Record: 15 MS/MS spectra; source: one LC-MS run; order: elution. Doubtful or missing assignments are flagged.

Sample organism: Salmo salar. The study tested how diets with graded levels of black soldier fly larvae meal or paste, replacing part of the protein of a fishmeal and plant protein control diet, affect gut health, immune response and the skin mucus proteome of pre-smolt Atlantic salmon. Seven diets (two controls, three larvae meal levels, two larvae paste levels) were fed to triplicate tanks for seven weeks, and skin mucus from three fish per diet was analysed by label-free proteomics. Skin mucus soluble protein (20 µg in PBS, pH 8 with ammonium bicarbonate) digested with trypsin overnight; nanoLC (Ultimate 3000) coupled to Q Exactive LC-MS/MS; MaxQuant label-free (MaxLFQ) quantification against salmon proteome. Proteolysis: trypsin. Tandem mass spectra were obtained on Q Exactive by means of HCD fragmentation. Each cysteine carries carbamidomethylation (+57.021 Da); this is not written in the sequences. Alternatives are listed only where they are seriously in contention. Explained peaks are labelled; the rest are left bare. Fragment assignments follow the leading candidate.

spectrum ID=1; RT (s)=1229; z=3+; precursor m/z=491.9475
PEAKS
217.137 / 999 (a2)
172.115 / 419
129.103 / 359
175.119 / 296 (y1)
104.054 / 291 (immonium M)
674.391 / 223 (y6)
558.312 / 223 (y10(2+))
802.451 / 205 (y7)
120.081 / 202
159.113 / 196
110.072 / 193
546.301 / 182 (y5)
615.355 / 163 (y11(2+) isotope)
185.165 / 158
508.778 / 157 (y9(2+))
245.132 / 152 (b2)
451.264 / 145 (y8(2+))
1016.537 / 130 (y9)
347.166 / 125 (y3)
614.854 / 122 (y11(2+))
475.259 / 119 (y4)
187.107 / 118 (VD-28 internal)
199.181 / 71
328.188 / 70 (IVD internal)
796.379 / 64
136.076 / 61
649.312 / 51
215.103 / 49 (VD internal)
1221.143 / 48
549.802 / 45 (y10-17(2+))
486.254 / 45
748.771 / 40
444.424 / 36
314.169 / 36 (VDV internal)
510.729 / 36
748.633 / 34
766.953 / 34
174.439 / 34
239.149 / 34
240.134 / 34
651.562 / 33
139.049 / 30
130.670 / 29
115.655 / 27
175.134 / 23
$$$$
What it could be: {"MIIVDVQKAKGDR via the M+1 peak": "99%"}
Mods: none | Elemental formula: C63H113N19O19S | Calculated monoisotopic mass: 1471.8181 Da | Intensity explained: 63% | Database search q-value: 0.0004 | Precursor neutral mass: 1472.821 Da (M+1 peak)

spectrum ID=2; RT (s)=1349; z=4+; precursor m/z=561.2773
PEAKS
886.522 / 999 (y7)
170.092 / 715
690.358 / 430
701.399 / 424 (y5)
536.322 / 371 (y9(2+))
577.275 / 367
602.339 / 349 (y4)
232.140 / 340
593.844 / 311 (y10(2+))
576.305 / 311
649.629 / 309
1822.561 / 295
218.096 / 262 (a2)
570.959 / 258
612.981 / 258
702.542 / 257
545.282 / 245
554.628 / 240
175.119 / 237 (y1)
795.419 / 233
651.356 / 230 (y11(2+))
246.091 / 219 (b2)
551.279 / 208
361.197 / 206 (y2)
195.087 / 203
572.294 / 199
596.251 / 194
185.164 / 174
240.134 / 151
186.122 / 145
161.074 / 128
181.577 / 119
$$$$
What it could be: {"NMAAQ[Deamidated]HGMVDDGKGKVQIWR": "65%", "NMAAQHGMVDDGKGKVQIWR via the M+1 peak": "15%", "N[Deamidated]MAAQHGMVDDGKGKVQIWR": "10%"}
Precursor neutral mass: 2241.080 Da

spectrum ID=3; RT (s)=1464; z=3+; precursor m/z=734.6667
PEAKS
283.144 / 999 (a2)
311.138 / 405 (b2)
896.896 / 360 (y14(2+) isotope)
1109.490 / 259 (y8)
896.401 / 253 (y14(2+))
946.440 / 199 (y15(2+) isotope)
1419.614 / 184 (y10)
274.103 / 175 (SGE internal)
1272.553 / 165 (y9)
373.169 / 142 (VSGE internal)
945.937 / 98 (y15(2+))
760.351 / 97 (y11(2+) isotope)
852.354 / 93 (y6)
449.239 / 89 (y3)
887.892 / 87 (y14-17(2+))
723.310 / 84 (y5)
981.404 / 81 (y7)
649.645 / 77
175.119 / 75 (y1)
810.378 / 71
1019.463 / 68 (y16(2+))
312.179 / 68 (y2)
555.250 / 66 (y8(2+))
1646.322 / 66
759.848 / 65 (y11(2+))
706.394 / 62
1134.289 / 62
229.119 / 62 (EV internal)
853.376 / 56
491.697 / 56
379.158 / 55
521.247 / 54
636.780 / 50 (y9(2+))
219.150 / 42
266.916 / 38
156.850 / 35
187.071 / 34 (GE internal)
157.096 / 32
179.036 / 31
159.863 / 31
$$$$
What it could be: {"YFVSGEVFYKEENCHHR via the M+1 peak": "99%"}
Mods: only the fixed ones | Elemental formula: C99H137N27O29S | Calculated monoisotopic mass: 2199.9796 Da | Intensity explained: 85% | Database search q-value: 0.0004 | Precursor neutral mass: 2200.978 Da (M+1 peak)

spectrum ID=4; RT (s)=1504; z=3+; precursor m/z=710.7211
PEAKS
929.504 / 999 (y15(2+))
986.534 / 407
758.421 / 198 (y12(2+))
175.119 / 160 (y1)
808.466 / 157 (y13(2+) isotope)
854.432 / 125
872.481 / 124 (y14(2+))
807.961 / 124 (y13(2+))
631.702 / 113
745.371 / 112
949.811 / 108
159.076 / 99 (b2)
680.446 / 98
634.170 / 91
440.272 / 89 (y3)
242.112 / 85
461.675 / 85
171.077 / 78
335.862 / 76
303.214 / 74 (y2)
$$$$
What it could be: {"SAINEVVTREYTVNIHKR via the M+1 peak": "90%"}
Mods: none | Elemental formula: C92H153N29O29 | Calculated monoisotopic mass: 2128.1389 Da | Intensity explained: 59% | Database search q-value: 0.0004 | Precursor neutral mass: 2129.141 Da (M+1 peak)

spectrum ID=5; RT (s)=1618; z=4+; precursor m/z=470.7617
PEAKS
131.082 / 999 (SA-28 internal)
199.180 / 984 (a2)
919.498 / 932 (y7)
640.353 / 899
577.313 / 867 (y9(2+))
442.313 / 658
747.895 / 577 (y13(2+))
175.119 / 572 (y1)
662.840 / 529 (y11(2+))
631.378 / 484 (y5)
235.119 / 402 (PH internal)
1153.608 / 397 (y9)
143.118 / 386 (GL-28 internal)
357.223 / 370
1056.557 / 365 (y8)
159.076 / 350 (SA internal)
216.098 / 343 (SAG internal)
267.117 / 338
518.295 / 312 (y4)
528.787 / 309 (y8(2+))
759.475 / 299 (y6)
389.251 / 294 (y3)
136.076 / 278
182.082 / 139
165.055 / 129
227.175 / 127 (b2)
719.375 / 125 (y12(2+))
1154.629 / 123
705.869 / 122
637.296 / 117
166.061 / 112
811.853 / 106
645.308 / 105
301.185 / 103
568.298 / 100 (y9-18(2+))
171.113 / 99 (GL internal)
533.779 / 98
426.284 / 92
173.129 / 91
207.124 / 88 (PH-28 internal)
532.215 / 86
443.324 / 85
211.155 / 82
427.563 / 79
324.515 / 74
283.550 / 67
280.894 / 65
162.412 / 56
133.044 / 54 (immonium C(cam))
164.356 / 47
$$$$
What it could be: {"LLSAGLGNPHCKLETLR via the M+1 peak": "99%"}
Mods: only the fixed ones | Elemental formula: C81H139N25O24S | Calculated monoisotopic mass: 1878.0146 Da | Intensity explained: 69% | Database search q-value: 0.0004 | Precursor neutral mass: 1879.018 Da (M+1 peak)

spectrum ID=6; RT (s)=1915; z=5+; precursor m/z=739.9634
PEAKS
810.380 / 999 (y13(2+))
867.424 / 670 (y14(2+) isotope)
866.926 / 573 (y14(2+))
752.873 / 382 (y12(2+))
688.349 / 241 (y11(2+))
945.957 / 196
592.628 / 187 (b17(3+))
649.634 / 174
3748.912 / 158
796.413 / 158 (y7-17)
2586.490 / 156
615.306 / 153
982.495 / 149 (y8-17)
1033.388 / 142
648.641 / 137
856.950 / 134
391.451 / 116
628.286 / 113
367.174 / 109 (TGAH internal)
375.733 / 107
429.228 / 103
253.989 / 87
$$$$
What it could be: {"SVKTGAHLVSTHNAEENNALDEFTQWSSRPNPR via the M+3 peak": "50%", "SVKTGAHLVSTHN[Deamidated]AEENNALDEFTQWSSRPNPR via the M+2 peak": "5%"}
Precursor neutral mass: 3694.781 Da (M+3 peak)

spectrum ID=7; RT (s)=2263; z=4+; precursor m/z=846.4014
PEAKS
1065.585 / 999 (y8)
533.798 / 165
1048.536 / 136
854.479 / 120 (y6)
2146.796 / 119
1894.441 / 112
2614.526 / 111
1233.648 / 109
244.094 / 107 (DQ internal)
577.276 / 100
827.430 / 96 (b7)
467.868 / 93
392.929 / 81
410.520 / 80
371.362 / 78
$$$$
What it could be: {"VKDQVEQQETNDQADEETLDPNQYFKIR via the M+2 peak": "45%", "VKDQVEQQETN[Deamidated]DQADEETLDPNQYFKIR via the M+1 peak": "10%"}
Precursor neutral mass: 3381.576 Da (M+2 peak)

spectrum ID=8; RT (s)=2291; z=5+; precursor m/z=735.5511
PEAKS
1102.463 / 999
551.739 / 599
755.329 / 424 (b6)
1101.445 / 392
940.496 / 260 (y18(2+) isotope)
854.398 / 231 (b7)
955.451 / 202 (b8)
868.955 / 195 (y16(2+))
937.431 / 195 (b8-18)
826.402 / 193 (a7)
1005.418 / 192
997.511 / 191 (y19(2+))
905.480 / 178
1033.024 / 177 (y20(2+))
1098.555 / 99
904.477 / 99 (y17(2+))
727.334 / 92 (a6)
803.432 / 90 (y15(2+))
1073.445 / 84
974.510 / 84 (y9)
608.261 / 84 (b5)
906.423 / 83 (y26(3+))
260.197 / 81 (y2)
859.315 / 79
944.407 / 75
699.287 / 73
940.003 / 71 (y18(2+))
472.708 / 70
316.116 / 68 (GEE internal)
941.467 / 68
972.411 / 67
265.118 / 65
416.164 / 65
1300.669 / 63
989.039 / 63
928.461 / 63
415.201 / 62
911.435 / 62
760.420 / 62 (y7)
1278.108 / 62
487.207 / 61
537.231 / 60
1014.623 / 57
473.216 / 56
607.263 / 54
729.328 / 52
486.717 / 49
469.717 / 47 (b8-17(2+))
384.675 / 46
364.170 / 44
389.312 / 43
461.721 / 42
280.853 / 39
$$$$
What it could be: {"SRCFGFVTYSSGEEADAAMAARPHVVDGTNVELK via the M+2 peak": "90%"}
Mods: only the fixed ones | Elemental formula: C157H243N45O53S2 | Calculated monoisotopic mass: 3670.7144 Da | Intensity explained: 42% | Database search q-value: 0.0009 | Precursor neutral mass: 3672.719 Da (M+2 peak)

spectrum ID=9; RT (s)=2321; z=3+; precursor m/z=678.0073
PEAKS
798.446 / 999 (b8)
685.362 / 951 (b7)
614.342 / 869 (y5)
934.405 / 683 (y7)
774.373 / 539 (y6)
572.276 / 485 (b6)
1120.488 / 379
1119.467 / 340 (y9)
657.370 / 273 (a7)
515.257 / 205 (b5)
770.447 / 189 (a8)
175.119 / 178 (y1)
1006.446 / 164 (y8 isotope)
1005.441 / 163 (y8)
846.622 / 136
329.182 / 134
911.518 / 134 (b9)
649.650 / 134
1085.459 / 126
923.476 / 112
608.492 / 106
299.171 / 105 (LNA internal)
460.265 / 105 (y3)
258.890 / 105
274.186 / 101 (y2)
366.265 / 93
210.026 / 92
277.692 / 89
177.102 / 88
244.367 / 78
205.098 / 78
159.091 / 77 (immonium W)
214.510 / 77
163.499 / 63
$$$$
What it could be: {"TRAADGILLNACCPGWVR via the M+2 peak": "99%"}
Mods: only the fixed ones | Elemental formula: C86H140N28O25S2 | Calculated monoisotopic mass: 2028.9986 Da | Intensity explained: 78% | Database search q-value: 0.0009 | Precursor neutral mass: 2031.000 Da (M+2 peak)

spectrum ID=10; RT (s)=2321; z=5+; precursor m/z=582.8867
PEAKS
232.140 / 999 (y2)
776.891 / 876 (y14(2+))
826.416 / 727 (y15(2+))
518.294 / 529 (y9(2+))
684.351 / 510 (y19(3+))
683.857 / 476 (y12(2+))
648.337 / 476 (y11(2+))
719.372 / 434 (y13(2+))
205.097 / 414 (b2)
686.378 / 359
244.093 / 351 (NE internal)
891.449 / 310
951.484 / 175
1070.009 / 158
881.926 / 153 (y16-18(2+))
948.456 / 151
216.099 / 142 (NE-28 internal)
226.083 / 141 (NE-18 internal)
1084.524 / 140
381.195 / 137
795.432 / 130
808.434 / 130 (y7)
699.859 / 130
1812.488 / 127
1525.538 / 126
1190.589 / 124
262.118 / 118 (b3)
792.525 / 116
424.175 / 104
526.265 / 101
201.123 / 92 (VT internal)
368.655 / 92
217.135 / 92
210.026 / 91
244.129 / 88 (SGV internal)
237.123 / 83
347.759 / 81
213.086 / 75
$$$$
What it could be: {"GFGFVTYSGVNEVDAAMEARPHKVDGR via the M+1 peak": "65%", "GFGFVTYSGVN[Deamidated]EVDAAMEARPHKVDGR": "25%"}
Precursor neutral mass: 2909.397 Da (M+1 peak)

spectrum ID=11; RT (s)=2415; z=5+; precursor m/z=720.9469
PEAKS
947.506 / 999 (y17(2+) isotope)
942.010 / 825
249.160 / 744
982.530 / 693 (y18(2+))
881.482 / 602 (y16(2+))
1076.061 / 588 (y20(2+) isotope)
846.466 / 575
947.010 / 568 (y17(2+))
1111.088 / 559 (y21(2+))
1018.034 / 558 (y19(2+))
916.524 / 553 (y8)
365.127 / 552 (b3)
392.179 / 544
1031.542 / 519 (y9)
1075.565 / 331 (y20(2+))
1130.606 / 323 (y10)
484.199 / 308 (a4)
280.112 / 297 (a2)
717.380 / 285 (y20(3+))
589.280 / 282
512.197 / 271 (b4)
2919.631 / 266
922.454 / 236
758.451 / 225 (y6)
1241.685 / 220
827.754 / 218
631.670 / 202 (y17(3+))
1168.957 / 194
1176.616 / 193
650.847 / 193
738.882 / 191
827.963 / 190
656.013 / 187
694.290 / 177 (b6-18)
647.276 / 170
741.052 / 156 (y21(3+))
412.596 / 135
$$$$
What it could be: {"CFGFVTYSSAEEADAAMAARPHVVDGTNVELKR via the M+2 peak": "90%"}
Mods: only the fixed ones | Elemental formula: C155H240N44O51S2 | Calculated monoisotopic mass: 3597.6981 Da | Intensity explained: 62% | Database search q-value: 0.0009 | Precursor neutral mass: 3599.698 Da (M+2 peak)

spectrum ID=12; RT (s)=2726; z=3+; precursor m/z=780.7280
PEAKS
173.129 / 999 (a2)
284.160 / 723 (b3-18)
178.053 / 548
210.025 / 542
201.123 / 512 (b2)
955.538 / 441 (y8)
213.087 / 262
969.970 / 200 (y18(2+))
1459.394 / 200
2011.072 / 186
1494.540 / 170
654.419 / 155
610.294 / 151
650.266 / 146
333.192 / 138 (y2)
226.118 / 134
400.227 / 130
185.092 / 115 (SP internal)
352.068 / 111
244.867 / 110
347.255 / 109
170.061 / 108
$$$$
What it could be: {"TVTVWGSDAGVSHSPPSDLLWK via the M+1 peak": "60%"}
Precursor neutral mass: 2339.162 Da (M+1 peak)

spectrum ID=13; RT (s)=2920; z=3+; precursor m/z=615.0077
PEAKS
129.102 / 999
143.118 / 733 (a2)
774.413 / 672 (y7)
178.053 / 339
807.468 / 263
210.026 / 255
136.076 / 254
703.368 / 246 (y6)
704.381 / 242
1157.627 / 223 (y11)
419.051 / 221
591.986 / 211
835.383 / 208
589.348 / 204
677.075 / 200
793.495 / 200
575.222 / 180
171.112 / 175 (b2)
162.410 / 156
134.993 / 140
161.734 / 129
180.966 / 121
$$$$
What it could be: {"AVDASKLQAAIANAIETR via the M+1 peak": "60%"}
Precursor neutral mass: 1842.001 Da (M+1 peak)

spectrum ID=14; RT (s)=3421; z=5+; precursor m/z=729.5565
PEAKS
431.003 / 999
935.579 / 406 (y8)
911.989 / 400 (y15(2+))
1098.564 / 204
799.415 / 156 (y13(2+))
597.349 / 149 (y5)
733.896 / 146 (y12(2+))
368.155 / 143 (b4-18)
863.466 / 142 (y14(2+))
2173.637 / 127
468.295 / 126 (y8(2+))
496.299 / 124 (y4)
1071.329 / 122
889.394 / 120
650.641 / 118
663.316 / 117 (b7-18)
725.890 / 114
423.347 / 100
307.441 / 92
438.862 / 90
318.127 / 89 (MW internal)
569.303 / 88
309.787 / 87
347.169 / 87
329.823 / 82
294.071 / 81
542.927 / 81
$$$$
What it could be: {"QGAEPPTFTGWFQAWDPKMWETDPLKTIHAR via the M+2 peak": "35%", "QGAEPPTFTGWFQ[Deamidated]AWDPKMWETDPLKTIHAR via the M+1 peak": "25%"}
Precursor neutral mass: 3642.746 Da (M+2 peak)

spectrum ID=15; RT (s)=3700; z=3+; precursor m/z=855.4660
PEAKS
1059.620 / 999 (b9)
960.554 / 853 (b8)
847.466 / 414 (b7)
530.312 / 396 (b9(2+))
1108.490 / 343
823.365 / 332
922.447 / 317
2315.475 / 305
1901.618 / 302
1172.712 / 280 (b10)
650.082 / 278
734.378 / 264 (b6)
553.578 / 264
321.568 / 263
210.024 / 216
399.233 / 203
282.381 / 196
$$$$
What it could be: {"IVSRYDIIVILEVVDESGTSVEK via the M+1 peak": "60%"}
Precursor neutral mass: 2563.376 Da (M+1 peak)